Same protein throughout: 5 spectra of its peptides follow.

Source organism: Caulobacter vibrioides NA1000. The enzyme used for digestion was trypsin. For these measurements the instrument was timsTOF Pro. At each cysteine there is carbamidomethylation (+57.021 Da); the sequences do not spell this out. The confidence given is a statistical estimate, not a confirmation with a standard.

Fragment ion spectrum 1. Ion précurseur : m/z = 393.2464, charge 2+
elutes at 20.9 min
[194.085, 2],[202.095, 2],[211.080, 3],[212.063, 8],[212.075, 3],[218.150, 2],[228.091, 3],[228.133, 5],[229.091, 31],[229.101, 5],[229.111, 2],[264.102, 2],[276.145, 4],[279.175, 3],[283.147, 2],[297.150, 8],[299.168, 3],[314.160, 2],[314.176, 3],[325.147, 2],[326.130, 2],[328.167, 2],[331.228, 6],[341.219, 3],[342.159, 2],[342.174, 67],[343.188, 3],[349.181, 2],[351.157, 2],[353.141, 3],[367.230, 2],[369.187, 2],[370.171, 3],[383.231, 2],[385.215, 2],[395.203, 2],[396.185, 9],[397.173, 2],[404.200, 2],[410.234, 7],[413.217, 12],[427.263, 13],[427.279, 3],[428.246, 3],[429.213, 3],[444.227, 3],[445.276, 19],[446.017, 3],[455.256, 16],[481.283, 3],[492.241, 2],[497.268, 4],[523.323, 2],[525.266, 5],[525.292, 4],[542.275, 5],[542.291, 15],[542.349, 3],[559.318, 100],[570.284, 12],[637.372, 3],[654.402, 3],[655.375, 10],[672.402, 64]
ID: LINNIAK (confidence 98%)
Peaks accounted for:
218.150 y2 +AK
331.228 y3 +I
445.276 y4 +N
559.318 y5 +N
672.402 y6 +I
341.219 b3 +LIN
455.256 b4 +N
427.263 y4-H2O
428.246 y4-NH3
542.291 y5-NH3
655.375 y6-NH3
228.133 internal-IN
229.091 internal-NN
342.174 internal-INN
413.217 internal-NNIA

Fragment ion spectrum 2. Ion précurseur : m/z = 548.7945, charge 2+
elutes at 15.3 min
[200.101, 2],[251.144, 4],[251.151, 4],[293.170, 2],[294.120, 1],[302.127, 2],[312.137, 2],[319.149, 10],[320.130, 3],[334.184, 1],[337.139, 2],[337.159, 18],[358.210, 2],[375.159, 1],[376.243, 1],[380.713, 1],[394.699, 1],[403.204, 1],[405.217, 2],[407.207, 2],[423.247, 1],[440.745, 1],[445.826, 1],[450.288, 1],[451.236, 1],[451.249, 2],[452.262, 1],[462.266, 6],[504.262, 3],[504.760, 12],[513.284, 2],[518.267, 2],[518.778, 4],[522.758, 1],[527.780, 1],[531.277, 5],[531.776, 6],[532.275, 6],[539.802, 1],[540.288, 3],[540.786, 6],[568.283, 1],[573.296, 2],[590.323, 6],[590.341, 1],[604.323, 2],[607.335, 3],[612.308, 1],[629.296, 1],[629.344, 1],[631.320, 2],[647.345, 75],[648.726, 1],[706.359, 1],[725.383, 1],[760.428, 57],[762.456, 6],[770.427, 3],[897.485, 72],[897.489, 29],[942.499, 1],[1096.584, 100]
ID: AQHLGQSTVR (confidence 99%)
Peaks accounted for:
462.266 y4
590.323 y5 +Q
647.345 y6 +G
760.428 y7 +L
380.713 y7²⁺
897.489 y8 +H
513.284 y9²⁺ +Q
200.101 b2 +AQ
337.159 b3 +H
358.210 y3-NH3
573.296 y5-NH3
629.344 y6-H2O
504.760 y9-NH3²⁺
319.149 b3-H2O
320.130 b3-NH3
403.204 b8-H2O²⁺
540.288 precursor-NH3²⁺
1096.584 precursor
251.151 internal-HL

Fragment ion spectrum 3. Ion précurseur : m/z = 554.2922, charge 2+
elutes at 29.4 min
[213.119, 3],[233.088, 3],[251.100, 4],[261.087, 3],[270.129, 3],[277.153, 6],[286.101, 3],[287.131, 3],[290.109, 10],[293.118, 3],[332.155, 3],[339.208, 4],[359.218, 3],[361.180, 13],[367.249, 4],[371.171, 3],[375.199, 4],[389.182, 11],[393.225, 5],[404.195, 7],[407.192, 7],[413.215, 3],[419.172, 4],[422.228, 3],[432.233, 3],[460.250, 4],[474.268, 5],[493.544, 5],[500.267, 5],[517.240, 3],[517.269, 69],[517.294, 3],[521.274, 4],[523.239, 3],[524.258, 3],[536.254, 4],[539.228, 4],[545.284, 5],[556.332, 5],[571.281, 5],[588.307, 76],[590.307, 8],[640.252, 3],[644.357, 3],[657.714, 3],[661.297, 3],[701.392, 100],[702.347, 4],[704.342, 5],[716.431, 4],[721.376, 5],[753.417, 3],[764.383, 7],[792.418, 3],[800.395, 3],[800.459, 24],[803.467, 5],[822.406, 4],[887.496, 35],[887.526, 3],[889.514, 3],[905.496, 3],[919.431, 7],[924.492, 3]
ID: GYSVLAGVGER (confidence 99%)
Peaks accounted for:
361.180 y3 +GER
460.250 y4 +V
517.269 y5 +G
588.307 y6 +A
701.392 y7 +L
800.459 y8 +V
887.496 y9 +S
407.192 b4
287.131 y2-NH3
571.281 y6-NH3
290.109 b3-H2O
389.182 b4-H2O
545.284 precursor-H2O²⁺
251.100 internal-YS

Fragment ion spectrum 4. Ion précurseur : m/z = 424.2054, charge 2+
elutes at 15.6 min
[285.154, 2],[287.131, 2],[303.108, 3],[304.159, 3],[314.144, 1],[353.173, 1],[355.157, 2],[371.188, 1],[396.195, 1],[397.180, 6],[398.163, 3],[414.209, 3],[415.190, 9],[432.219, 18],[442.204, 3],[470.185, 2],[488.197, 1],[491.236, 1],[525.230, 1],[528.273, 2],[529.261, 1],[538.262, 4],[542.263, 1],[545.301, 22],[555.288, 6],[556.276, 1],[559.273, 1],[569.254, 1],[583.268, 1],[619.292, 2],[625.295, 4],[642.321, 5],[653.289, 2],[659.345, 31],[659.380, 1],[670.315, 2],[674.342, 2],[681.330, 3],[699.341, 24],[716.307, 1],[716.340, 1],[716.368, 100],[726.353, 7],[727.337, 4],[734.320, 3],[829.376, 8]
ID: MGNLQER (confidence 99%)
Peaks accounted for:
304.159 y2 +ER
432.219 y3 +Q
545.301 y4 +L
659.345 y5 +N
716.368 y6 +G
303.108 b3 +MGN
287.131 y2-NH3
414.209 y3-H2O
415.190 y3-NH3
528.273 y4-NH3
642.321 y5-NH3
699.341 y6-NH3
285.154 internal-GNL
371.188 internal-LQE

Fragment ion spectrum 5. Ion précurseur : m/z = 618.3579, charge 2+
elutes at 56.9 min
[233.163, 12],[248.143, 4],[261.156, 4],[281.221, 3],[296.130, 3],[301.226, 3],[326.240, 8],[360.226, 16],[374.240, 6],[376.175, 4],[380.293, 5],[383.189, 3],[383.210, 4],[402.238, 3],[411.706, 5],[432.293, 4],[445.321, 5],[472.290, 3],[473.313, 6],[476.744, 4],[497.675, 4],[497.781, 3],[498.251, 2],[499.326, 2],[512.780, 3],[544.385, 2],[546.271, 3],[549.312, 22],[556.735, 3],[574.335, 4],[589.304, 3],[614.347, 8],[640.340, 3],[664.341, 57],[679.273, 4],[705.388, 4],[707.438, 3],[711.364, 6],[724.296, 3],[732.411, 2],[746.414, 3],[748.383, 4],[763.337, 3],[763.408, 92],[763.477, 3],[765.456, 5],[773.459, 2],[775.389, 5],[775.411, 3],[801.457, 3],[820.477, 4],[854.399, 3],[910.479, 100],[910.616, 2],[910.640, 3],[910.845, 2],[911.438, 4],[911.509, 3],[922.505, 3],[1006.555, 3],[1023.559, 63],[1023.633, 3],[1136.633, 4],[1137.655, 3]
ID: VLLFVDNIFR (confidence 99%)
Peaks accounted for:
549.312 y4
664.341 y5 +D
763.408 y6 +V
910.479 y7 +F
1023.559 y8 +L
1136.633 y9 +L
326.240 b3 +VLL
473.313 b4 +F
801.457 b7 +VDN
1006.555 y8-NH3
360.226 internal-LFV
374.240 internal-LLF

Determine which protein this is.
ATP synthase subunit beta (atpD, Q9A2V9).

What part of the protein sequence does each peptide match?
AQHLGQSTVR (106-115), LINNIAK (225-231), GYSVLAGVGER (235-245), VLLFVDNIFR (313-322), MGNLQER (351-357).

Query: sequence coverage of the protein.
Covered residues: 45/539 (8%).